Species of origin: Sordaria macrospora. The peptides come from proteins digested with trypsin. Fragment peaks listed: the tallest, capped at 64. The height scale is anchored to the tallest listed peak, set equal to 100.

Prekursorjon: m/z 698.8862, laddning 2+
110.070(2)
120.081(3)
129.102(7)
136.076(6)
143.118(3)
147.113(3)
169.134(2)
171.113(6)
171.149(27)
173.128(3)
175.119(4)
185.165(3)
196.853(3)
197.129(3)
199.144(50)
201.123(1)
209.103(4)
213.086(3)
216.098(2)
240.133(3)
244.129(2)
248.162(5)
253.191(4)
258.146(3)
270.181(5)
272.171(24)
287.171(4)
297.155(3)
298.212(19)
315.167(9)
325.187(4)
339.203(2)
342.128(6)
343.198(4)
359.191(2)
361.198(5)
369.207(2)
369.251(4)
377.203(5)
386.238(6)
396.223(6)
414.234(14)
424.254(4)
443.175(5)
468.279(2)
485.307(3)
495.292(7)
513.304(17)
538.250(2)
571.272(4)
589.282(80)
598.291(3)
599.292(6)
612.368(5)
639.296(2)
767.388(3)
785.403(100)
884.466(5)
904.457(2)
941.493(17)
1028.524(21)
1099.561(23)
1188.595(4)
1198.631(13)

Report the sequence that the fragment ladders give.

Precursor (2+) at m/z 698.8862: neutral mass 1395.758 Da.

y series, C-terminal residue first, counted from water plus a proton (19.018):
y1 147.113: +128.095 = K
y2 248.162: +101.049 = T
y3 377.203: +129.041 = E
y5 589.282: +212.079 = a gap, perhaps D + P
y7 785.403: +196.121 = a gap, perhaps P + V
y8 884.466: +99.063 = V
y9 941.493: +57.027 = G
y10 1028.524: +87.031 = S
y11 1099.561: +71.037 = A
y12 1198.631: +99.070 = V
Step from the last y ion to MH+: 198.13 = possibly V + V

Reading the b ions from the N-terminus, with a proton (1.007) as the start:
b2 199.144: +198.137 = possibly V + V
b3 298.212: +99.068 = V
b4 369.251: +71.039 = A
b6 513.304: +144.053 = a gap, perhaps G + S
b7 612.368: +99.064 = V

So far the sequence reads <198.137>VASGV<196.121><212.079>ETK, with masses in place of the unread parts.

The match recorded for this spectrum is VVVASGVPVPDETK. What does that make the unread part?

198.137: VV, 198.137 by calculation
196.121: PV, 196.121 by calculation
212.079: PD, 212.080 by calculation
Whole peptide: calculated 1395.761 Da, measured 1395.758.

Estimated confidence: high
Matched peaks: 147.113 y1+ | 248.162 y2+ | 377.203 y3+ | 589.282 y5+ | 785.403 y7+ | 884.466 y8+ | 941.493 y9+ | 1028.524 y10+ | 1099.561 y11+ | 1198.631 y12+ | 199.144 b2+ | 298.212 b3+ | 369.251 b4+ | 513.304 b6+ | 612.368 b7+ | 129.102 y1-H2O+ | 359.191 y3-H2O+ | 571.272 y5-H2O+ | 767.388 y7-H2O+ | 495.292 b6-H2O+ | 171.149 a2+ | 485.307 a6+ | 143.118 internal-VA-CO | 169.134 internal-VP-CO | 171.113 internal-VA | 197.129 internal-VP | 213.086 internal-PD | 216.098 internal-ASG | 240.133 internal-VAS-H2O | 244.129 internal-SGV | 258.146 internal-VAS | 270.181 internal-VVA | 315.167 internal-VASG | 342.128 internal-PDE | 443.175 internal-PDET | 538.250 internal-PVPDE | 639.296 internal-PVPDET